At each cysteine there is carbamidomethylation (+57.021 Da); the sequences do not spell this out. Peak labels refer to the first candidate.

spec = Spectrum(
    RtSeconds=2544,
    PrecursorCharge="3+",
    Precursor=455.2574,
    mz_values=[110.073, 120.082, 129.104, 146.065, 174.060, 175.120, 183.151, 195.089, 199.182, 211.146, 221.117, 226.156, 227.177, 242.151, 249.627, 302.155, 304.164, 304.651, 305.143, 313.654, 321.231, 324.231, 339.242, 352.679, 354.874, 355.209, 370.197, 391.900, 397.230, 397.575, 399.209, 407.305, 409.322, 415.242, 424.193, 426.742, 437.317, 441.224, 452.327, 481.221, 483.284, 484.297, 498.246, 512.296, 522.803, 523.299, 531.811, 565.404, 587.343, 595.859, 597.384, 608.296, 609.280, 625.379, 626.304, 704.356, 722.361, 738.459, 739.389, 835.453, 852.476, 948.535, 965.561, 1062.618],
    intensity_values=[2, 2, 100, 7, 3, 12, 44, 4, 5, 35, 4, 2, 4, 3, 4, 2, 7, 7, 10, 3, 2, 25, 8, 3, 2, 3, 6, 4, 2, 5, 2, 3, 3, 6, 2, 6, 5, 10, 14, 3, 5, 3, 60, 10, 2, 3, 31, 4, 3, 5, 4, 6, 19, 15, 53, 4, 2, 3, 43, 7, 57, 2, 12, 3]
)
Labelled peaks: y4 (498.246), y7 (852.476), y5 (626.304), int(PI-CO) (183.151), y6 (739.389), int(PI) (211.146), y9^2 (531.811), int(PIL) (324.231), y5-NH3 (609.280), b5 (625.379), int(KPIL) (452.327), y1 (175.120), y8 (965.561), b4 (512.296), y3 (441.224), y5-NH3^2 (305.143), int(KPI) (339.242), y7-NH3 (835.453), y2 (304.164), y5-H2O^2 (304.651), a1 (146.065), y7^2 (426.742), y6^2 (370.197), y5-H2O (608.296), y10^2 (595.859), y8^2 (483.284), int(IL-CO) (199.182), int(PILL) (437.317), y10^3 (397.575), int(IL) (227.177), y4^2 (249.627), a5 (597.384), int(GH) (195.089), y3^2 (221.117), y4-NH3 (481.221), y9 (1062.618), y9-NH3^2 (523.299), b1 (174.060), b6 (738.459), y10-NH3^2 (587.343), y9^3 M+1 (355.209), int(LQ) (242.151), a4 (484.297), y5^2 (313.654), immonium H (110.073), y9^3 (354.874), b3 (399.209), y6-NH3 (722.361), y8-NH3 (948.535), b2 (302.155), y9-H2O^2 (522.803), int(KP) (226.156), y3-NH3 (424.193)
Leading candidate: [+42.0106]-MKPILLQGHER (almost certain)
PTMs: acetylation on the N-terminus
Elemental formula: C60H102N18O16S
Calculated monoisotopic mass: 1362.7442 Da
Share of listed intensity explained: 82%
Source protein: Eukaryotic translation initiation factor 3 subunit I (EIF3I, Q13347)
Species: Homo sapiens
Observed mass: 1362.750 Da
Order not fixed by the main ion series: none

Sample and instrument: In terms of species, the sample is from Homo sapiens. The proteins underwent trypsin digestion. Tandem mass spectra were obtained by HCD.